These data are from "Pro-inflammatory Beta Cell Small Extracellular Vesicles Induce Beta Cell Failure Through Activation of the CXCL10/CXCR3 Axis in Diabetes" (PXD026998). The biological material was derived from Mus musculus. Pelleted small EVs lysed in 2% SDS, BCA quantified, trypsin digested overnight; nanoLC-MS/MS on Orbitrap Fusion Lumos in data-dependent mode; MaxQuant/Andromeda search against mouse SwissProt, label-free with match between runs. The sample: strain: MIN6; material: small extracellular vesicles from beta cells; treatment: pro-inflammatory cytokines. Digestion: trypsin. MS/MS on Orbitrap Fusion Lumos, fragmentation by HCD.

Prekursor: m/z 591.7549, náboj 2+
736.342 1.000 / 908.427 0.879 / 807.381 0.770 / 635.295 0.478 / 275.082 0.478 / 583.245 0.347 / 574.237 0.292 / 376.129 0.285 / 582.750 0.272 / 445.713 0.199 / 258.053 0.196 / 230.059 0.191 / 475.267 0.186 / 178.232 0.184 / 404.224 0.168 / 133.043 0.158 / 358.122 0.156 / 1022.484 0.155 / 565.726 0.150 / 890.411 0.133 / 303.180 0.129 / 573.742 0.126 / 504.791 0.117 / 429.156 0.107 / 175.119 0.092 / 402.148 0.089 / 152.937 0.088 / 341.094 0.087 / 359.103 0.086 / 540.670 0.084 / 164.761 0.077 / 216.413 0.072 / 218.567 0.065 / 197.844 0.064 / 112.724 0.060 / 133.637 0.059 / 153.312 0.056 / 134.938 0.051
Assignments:
- 175.119: y1 +R
- 303.180: y2 +Q
- 404.224: y3 +T
- 475.267: y4 +A
- 635.295: y5 +C[+57.0215]
- 736.342: y6 +T
- 807.381: y7 +A
- 908.427: y8 +T
- 275.082: b2 +C[+57.0215]N
- 376.129: b3 +T
- 890.411: y8-H2O
- 445.713: y8-H2O++
- 258.053: b2-NH3
- 358.122: b3-H2O
- 359.103: b3-NH3
- 429.156: b4-H2O
- 133.043: a1
- 582.750: precursor-H2O++
- 583.245: precursor-NH3++
Peptide call: C[+57.0215]NTATC[+57.0215]ATQR, 99%
Formula: C43H75N17O18S2
Calculated mass: 1181.4917 Da
Backbone bonds with an ion: 8 of 9
Organism: Mus musculus
Precursor neutral mass: 1181.495 Da